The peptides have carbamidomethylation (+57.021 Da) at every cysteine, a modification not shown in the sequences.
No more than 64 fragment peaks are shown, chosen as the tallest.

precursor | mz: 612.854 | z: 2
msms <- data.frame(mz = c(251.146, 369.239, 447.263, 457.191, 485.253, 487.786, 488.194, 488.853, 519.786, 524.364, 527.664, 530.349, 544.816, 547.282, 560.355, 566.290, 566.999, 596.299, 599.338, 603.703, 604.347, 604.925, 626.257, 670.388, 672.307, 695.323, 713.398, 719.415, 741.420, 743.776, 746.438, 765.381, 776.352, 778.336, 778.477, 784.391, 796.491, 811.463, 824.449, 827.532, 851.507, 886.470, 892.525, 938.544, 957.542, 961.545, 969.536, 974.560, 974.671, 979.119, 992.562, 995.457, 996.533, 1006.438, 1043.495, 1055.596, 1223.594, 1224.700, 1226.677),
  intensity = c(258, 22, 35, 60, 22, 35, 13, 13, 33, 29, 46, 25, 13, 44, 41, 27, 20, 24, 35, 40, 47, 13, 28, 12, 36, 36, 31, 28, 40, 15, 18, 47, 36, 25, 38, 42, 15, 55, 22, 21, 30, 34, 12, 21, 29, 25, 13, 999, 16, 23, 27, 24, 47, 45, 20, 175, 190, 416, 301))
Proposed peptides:
1. HLPVLVFNASK, probability 0.85
Modified residues: none
Bond coverage: 4 of 10
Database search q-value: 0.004
Protein match: Vacuolar transporter chaperone complex subunit 4 (PDIGIT_LOCUS8350, A0A9W4XRW0)
Taxon: Periconia digitata
Neutral mass: 1223.693 Da
Residues whose order the peaks leave open: H1-L2, P3-V4, F7-K11
Peak labels: {"566.290": "y5", "974.560": "y9", "487.786": "y9^2", "251.146": "b2", "447.263": "b4", "560.355": "b5", "957.542": "y9-NH3", "604.347": "precursor-NH3^2", "1224.700": "precursor", "670.388": "PVLVFN internal"}

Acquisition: The sample comes from Periconia digitata. The sample: strain: Y3 (CNCM I-4278); material: mycelium. Proteins were digested with trypsin. Instrument: timsTOF Pro.